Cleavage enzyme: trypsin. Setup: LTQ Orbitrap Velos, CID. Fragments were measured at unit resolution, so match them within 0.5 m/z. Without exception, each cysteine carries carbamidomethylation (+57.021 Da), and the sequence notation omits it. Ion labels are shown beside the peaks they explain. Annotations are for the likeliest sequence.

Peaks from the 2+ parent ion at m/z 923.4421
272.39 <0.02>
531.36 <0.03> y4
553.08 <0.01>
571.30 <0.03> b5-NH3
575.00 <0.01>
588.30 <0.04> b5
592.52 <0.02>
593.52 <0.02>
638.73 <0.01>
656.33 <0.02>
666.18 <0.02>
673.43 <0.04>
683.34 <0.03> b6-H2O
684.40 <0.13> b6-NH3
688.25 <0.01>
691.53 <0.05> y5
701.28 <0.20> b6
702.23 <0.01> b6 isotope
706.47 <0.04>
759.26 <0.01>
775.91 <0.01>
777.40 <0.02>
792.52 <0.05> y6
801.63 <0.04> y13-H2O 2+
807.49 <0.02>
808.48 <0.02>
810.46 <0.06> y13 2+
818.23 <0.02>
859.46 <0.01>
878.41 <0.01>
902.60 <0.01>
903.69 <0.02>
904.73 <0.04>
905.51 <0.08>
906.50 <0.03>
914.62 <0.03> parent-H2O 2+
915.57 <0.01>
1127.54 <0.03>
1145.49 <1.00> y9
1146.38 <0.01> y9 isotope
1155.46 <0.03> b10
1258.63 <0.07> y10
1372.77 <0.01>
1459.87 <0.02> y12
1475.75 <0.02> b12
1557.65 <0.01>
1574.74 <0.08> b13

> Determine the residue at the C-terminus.
It is arginine (R).

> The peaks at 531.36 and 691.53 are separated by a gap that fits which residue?
The gap is 160.17, which matches cysteine (C) with carbamidomethylation, residue mass 160.03.

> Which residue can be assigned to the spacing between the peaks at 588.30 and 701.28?
Gap of 112.98 observed, consistent with residue mass 113.08 for leucine or isoleucine (L/I).

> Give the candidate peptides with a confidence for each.
LICSNIPQQTCCVPR
Match probability: 99%

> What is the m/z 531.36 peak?
Assignment for m/z 531.36: y4, i.e. the last 4 residues (CVPR), charge 1+.

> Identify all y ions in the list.
y4, y5, y6, y9, y10, y12 and y13.